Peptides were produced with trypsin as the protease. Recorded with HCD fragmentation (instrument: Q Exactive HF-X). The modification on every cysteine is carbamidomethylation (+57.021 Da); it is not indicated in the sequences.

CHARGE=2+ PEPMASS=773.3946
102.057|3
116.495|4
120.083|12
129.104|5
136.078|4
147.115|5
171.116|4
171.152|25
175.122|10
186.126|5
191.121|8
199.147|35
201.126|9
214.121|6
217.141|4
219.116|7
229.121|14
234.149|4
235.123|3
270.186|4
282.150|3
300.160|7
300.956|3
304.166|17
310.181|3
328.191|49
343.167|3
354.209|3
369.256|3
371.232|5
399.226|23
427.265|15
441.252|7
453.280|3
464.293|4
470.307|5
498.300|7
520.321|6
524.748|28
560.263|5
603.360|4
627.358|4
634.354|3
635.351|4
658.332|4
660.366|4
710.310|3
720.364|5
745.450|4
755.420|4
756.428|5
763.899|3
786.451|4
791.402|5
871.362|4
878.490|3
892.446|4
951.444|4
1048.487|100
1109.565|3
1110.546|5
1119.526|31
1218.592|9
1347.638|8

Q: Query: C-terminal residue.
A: R, arginine.

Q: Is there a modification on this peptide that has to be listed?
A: No, nothing to report.

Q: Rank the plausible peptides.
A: VVEVAPCATLSDER
P(correct): 0.99

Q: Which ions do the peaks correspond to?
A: {"imm. E": 102.06, "internal-VA": 171.12, "a2": 171.15, "y1": 175.12, "b2": 199.15, "internal-LS": 201.13, "internal-VE": 229.12, "internal-EVA-H2O": 282.15, "internal-EVA": 300.16, "y2": 304.17, "b3-H2O": 310.18, "b3": 328.19, "b4": 427.27, "a5": 470.31, "b5": 498.30, "y9^2+": 524.75, "y10^2+": 560.26, "y6": 720.36, "y7": 791.40, "y9": 1048.49, "y10": 1119.53, "y11": 1218.59, "y12": 1347.64}

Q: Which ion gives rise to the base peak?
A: m/z 1048.487 is due to y9, that is, the last 9 residues (PCATLSDER), charge 1+.

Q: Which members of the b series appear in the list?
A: b2, b3, b4 and b5.